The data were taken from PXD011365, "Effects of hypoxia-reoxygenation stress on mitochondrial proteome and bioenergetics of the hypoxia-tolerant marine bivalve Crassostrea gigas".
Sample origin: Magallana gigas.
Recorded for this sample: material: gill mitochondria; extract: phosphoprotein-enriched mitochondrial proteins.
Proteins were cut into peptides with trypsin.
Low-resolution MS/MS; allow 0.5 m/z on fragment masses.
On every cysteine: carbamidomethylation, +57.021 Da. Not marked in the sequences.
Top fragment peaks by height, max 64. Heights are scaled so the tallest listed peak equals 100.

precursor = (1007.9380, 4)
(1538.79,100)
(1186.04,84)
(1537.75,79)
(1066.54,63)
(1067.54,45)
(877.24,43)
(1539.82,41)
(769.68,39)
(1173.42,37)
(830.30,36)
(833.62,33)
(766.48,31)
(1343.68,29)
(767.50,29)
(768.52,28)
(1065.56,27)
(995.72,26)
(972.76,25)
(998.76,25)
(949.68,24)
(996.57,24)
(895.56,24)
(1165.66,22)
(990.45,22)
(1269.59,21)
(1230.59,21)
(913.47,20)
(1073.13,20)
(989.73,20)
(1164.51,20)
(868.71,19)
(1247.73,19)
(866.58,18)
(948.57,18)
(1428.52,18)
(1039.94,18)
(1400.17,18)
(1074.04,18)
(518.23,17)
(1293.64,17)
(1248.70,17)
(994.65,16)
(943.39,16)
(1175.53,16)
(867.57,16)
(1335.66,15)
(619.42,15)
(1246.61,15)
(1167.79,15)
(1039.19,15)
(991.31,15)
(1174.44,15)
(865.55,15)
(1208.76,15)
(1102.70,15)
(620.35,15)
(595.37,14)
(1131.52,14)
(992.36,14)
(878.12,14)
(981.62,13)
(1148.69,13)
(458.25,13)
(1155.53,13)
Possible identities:
1. EYMETQMGPDYYYGRPYPQPAM[Oxidation]IGPYVYDMETR via the M+1 peak - about even
2. EYMETQMGPDYYYGR[Deamidated]PYPQPAM[Oxidation]IGPYVYDMETR - less likely
3. EYMETQMGPDYYYGRPYPQ[Deamidated]PAM[Oxidation]IGPYVYDMETR - less likely
4. EYMETQ[Deamidated]MGPDYYYGRPYPQPAM[Oxidation]IGPYVYDMETR - less likely
Measured neutral mass: 4027.723 Da (M+1 peak)
Fragment annotation for the leading candidate:
  518.23 y4-H2O
  830.30 y14(2+)
  913.47 y7 or b7
  949.68 y23(3+)
  1155.53 y9-H2O
  1164.51 b10-H2O
  1173.42 y9
  1174.44 y9 M+1
  1230.59 y10
  1269.59 b21(2+)
  1343.68 y11
  1428.52 b24(2+)